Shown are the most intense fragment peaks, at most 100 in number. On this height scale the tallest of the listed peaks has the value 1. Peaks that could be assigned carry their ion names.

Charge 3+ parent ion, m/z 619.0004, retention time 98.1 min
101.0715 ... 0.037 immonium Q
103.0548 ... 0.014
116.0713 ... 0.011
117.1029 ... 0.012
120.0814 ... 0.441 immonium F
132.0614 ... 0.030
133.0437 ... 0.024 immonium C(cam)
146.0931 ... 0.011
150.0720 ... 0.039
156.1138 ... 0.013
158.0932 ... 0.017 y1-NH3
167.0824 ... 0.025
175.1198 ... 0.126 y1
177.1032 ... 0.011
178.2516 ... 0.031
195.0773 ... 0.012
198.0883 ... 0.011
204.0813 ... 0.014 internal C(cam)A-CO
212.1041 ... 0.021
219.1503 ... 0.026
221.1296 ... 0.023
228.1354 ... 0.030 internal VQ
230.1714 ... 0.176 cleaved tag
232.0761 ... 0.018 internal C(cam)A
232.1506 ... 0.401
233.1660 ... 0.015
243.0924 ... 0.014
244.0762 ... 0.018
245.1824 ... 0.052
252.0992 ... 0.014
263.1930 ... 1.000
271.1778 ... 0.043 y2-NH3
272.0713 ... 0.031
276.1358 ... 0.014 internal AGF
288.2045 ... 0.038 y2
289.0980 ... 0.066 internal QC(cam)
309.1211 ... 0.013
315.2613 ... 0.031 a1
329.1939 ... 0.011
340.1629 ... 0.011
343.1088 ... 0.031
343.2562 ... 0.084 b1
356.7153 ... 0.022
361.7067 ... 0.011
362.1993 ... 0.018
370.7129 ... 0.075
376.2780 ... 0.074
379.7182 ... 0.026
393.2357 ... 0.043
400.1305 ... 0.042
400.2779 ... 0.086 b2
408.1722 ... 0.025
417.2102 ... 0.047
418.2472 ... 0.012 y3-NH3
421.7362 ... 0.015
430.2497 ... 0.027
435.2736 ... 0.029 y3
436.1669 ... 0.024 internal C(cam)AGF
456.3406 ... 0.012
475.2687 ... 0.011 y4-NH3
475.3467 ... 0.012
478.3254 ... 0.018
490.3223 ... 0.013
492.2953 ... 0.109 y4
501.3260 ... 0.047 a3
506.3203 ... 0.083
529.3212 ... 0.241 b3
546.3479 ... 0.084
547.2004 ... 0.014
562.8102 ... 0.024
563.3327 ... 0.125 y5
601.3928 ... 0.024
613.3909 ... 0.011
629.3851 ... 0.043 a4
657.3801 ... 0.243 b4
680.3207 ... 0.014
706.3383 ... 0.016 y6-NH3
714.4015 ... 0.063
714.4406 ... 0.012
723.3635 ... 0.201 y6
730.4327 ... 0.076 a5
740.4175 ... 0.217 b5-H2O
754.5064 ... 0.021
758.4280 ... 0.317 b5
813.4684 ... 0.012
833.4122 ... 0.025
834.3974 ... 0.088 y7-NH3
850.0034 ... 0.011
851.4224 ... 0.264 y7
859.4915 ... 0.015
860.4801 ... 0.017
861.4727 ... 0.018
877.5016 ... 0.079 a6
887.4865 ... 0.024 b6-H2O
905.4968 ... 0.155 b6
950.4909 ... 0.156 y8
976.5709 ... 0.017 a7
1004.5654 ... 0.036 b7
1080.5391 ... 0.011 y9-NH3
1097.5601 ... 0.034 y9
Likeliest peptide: (tmt)-LGEQTFVQC(cam)AGFIR 99%
Modifications: a TMT 6/10/11-plex tag on the N-terminus and carbamidomethylation on C9
Molecular formula: C80[13C]4H132N21[15N]O23S
Mass error: +7.1 ppm
Share of listed intensity explained: 57%
Bond coverage: 13 of 13
Observed mass: 1853.979 Da

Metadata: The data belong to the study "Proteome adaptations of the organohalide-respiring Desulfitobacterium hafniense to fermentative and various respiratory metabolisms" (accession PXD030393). Sample organism: Desulfitobacterium hafniense DCB-2. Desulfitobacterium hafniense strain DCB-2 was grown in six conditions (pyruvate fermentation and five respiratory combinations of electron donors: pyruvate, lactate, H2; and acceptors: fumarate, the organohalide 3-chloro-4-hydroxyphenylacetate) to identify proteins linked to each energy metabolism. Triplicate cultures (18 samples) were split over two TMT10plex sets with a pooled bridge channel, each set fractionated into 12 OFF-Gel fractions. The sample: strain: DCB-2; material: cells; extract: OFF-Gel peptide fraction; fraction: 07. Protease used: trypsin. Precursors were fragmented using HCD; instrument: Orbitrap Fusion Lumos.